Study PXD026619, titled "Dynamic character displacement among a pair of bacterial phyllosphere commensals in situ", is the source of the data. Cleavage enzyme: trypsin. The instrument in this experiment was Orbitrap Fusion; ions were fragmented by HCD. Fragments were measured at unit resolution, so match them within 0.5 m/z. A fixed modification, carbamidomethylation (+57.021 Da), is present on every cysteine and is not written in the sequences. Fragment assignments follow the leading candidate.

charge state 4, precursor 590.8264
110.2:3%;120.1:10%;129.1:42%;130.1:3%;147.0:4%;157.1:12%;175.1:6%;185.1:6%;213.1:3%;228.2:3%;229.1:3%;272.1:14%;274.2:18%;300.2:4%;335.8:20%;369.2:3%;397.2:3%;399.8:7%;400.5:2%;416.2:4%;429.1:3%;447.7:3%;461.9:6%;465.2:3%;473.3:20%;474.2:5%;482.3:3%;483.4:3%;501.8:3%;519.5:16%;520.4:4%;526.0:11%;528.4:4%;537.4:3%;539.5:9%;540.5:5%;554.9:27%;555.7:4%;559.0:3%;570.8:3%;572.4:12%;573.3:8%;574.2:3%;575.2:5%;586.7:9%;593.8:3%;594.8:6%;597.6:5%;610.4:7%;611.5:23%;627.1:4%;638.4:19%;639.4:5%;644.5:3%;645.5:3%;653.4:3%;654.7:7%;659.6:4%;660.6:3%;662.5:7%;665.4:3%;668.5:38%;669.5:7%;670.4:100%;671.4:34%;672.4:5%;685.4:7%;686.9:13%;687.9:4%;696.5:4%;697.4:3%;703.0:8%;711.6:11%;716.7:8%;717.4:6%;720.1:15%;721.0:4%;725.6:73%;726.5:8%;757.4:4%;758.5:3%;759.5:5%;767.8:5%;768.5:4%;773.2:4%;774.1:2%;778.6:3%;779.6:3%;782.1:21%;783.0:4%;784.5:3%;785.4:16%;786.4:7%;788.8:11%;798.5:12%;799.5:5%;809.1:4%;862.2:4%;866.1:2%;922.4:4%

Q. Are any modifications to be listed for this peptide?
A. No modifications to list.

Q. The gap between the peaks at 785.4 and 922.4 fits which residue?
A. Between the peaks lies a gap of 137.0, matching histidine (H), for which the residue mass is 137.1.

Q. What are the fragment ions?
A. [(175.1, "y1"), (274.2, "y2"), (670.4, "y6"), (335.8, "y6++"), (798.5, "y7"), (720.1, "y13++"), (788.8, "y14++"), (526.0, "y14+++"), (272.1, "b2"), (369.2, "b3"), (482.3, "b4"), (638.4, "b6"), (785.4, "b7"), (922.4, "b8"), (519.5, "b9++"), (554.9, "b10++"), (611.5, "b11++"), (668.5, "b12++"), (725.6, "b13++"), (782.1, "b14++"), (157.1, "y1-H2O"), (465.2, "b4-NH3"), (129.1, "a1"), (120.1, "Imm-F"), (639.4, "b6 M+1"), (671.4, "y6 M+1"), (786.4, "b7 M+1"), (799.5, "y7 M+1")]

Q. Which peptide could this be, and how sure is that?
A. RDPIGVFHDALNNIKPGIEVR (prob. 0.99)

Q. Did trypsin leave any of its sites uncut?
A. The enzyme failed to cut after R1, giving a count of 1.

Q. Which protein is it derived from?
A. 30S ribosomal protein S7 (rpsG, A0ABU5LVV9, Sphingomonas sanguinis), residues 56 to 76; number of other genes with the same peptide: 1.